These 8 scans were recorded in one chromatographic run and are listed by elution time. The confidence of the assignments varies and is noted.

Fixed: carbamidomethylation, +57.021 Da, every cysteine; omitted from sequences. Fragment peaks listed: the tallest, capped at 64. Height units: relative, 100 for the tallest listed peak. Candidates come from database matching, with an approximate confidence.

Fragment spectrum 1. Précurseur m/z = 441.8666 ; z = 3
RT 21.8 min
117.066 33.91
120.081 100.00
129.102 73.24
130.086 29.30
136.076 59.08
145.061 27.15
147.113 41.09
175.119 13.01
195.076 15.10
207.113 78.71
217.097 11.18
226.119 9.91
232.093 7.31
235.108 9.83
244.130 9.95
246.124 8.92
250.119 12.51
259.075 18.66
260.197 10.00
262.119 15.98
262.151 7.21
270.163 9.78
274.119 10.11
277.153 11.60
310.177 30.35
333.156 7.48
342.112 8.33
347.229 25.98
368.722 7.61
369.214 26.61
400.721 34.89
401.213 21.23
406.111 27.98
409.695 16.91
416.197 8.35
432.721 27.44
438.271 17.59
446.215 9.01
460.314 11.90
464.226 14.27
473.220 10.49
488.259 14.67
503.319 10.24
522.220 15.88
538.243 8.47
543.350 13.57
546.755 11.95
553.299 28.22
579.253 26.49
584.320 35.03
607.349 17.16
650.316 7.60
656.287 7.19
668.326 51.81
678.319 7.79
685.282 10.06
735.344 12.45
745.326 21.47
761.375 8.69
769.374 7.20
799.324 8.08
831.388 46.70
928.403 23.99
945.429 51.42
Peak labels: none made
Rank 1: no confident match

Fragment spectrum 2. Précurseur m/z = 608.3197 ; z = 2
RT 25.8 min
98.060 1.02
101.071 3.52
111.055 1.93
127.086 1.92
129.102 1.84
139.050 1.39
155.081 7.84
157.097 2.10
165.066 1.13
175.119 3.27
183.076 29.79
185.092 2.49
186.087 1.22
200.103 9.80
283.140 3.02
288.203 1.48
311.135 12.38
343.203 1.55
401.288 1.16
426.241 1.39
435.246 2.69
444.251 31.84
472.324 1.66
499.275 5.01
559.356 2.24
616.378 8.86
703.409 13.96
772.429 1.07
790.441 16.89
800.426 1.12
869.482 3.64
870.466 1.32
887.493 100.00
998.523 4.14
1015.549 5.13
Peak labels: none made
Rank 1: unknown

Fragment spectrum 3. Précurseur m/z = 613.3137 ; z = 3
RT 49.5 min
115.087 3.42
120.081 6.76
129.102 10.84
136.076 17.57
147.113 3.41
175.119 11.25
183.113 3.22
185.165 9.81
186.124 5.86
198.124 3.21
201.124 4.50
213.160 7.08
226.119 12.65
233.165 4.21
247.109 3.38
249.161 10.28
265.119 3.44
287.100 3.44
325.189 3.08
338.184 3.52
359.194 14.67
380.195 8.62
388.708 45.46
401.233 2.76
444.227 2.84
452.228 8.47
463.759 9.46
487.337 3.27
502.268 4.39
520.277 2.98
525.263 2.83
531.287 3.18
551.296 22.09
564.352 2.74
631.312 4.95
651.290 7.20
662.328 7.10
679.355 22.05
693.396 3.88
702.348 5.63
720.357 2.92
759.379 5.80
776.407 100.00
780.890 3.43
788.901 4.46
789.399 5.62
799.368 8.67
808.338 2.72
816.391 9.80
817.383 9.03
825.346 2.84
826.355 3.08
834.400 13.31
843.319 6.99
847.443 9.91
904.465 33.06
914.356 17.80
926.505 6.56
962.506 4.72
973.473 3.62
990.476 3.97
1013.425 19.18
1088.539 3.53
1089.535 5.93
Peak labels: none made
Rank 1: no reliable match
Several fragments fit a peptide of similar m/z: EYKVEANVGAPQVNYR (3+), giving 175.119 y1+ | 338.184 y2+ | 452.228 y3+ | 520.277 b4+ | 551.296 y4+ | 679.355 y5+ | 720.357 b6+ | 776.407 y6+ | 834.400 b7+ | 847.443 y7+ | 904.465 y8+

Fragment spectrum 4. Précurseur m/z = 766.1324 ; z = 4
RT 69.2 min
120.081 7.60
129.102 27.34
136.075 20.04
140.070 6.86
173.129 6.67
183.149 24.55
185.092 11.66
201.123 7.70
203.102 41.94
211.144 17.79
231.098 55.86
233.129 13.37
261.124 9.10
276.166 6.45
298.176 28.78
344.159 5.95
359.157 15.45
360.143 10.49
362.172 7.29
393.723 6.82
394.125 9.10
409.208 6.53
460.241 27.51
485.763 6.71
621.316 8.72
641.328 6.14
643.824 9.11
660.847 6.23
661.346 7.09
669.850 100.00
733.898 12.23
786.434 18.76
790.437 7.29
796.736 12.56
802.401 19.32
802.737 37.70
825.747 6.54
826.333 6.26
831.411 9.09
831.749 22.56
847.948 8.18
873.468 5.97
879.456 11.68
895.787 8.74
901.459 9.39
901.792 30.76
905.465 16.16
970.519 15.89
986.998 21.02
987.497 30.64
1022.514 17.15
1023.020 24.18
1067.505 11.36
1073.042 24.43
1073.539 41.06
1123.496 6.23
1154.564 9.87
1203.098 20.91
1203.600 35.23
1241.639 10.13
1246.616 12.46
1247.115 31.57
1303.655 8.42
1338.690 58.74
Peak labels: none made
Rank 1: no peptide assigned
Several fragments fit a peptide of similar m/z: TEQPLSPYTAYDDLKPPSSPSPTKPSEK (4+), giving 231.098 b2+ | 359.157 b3+ | 460.241 y4+ | 786.434 y7+ | 873.468 y8+ | 970.519 y9+ | 1241.639 y12+ | 1338.690 y13+

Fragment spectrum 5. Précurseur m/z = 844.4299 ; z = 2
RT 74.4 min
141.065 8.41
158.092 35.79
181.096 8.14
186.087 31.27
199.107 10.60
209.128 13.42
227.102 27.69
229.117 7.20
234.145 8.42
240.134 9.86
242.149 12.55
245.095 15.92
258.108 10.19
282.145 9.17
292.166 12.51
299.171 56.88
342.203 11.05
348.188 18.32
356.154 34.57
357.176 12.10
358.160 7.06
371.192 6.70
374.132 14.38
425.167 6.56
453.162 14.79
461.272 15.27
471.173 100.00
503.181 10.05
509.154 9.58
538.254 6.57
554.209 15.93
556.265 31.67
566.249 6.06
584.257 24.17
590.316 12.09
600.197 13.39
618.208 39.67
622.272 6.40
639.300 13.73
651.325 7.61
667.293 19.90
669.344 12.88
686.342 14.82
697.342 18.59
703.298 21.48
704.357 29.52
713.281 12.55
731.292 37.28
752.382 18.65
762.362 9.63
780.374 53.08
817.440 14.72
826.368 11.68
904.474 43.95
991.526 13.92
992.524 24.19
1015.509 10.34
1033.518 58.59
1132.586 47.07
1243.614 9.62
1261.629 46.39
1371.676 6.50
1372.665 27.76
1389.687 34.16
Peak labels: 1033.518 y9+ | 299.171 b3+ | 1132.586 y10+ | 1261.629 y11+ | 904.474 y8+ | 158.092 a2+ | 1389.687 y12+ | 186.087 b2+ | 704.357 y6+ | 1372.665 y12-NH3+ | 348.188 y3+ | 461.272 y4+ | 686.342 y6-H2O+ | 817.440 y7+ | 242.149 internal IQ | 357.176 internal QEV | 590.316 y5+ | 1015.509 y9-H2O+ | 258.108 internal QE | 1243.614 y11-H2O+ | 282.145 b3-NH3+ | 234.145 y2+ | 229.117 internal EV | 358.160 internal EVE | 371.192 internal IQE | 1371.676 y12-H2O+
Rank 1: NAIQEVESLNELNSK
Estimated probability: 99%
Close rivals: n/a
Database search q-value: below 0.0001
Residues the ladder does not order: N1-A2, S14-K15

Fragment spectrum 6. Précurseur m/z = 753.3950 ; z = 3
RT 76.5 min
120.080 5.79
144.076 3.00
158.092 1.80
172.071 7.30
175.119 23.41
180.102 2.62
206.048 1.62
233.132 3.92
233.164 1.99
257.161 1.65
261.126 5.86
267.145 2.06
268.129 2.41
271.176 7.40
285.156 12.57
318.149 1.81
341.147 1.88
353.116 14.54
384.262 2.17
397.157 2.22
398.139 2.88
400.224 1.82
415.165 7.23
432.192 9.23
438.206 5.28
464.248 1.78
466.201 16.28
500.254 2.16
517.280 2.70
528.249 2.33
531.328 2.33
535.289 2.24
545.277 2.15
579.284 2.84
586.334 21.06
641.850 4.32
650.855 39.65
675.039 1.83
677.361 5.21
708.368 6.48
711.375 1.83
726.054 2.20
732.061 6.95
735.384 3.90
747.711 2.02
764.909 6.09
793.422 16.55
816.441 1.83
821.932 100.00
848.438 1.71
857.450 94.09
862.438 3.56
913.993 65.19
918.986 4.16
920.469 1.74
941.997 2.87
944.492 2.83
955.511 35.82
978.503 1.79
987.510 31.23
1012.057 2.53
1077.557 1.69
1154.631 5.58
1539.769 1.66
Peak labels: none made
Rank 1: unassigned

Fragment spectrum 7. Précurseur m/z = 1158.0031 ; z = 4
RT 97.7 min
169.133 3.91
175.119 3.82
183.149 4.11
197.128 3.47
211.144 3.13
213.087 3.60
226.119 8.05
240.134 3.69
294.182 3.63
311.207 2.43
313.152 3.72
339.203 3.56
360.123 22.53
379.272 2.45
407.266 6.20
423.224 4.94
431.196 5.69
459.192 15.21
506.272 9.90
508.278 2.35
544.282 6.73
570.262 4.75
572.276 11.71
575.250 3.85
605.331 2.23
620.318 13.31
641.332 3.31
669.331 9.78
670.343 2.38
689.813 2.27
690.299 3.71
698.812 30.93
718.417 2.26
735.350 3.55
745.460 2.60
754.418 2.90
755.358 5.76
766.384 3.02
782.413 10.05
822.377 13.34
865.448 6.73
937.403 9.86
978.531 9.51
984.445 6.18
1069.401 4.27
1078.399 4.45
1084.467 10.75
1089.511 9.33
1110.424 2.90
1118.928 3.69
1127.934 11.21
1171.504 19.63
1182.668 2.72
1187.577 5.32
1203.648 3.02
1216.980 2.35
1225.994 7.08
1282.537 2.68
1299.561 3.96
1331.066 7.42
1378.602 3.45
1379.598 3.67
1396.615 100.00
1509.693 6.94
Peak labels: none made
Rank 1: unknown

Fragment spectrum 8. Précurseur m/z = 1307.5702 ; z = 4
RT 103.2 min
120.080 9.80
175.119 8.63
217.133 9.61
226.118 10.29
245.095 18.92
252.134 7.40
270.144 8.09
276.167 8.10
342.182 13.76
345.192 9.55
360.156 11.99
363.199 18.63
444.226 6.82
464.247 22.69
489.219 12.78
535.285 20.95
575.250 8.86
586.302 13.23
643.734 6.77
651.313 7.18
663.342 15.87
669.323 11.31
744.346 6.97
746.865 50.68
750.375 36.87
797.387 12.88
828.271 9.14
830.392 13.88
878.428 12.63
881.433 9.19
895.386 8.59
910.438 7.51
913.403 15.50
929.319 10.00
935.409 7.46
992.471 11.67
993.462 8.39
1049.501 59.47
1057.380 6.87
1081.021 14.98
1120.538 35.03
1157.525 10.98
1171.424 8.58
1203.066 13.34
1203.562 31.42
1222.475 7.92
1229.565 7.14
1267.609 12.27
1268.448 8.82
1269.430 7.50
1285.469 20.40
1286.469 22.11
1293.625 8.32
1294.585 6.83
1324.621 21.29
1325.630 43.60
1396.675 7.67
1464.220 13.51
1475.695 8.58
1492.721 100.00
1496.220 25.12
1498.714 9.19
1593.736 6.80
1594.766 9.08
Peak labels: none made
Rank 1: no confident match

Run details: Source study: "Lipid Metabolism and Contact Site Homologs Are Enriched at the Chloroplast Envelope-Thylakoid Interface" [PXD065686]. Sample species: Lathyrus oleraceus. Digestion of the proteins employed trypsin. Which instrument? Orbitrap Eclipse.